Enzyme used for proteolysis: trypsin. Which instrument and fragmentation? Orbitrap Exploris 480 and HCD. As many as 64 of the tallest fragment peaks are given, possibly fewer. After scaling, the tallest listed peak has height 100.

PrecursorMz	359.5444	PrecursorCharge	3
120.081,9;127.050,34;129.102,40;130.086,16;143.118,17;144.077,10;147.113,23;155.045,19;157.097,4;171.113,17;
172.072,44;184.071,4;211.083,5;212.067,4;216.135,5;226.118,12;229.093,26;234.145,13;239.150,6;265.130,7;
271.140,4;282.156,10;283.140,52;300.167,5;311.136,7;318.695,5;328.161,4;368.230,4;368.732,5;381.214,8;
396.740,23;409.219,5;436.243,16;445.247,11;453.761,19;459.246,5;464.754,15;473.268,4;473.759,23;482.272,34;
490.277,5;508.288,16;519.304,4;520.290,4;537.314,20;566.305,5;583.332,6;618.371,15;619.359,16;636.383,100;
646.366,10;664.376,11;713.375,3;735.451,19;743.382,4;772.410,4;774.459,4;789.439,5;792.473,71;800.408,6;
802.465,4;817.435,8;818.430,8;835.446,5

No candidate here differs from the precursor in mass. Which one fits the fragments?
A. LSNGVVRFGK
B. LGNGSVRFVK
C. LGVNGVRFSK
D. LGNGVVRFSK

D

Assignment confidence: 0.99
Peaks accounted for:
F immonium	120.081
y1-H2O	129.102
y1-NH3	130.086
a2	143.118
int GN-CO	144.077
y1	147.113
int GV	157.097
b2	171.113
int GN	172.072
y2-H2O	216.135
int GNG	229.093
y2	234.145
int NGV	271.140
y5++	318.695
int GNGV	328.161
y6++	368.230
y3	381.214
y7++	396.740
y8-NH3++	445.247
y8++	453.761
y9-H2O++	473.268
y9-NH3++	473.759
y9++	482.272
int VRFS	490.277
y4-H2O	519.304
y4-NH3	520.290
y4	537.314
y5-H2O	618.371
y5-NH3	619.359
y5	636.383
y6	735.451
y7-H2O	774.459
y7	792.473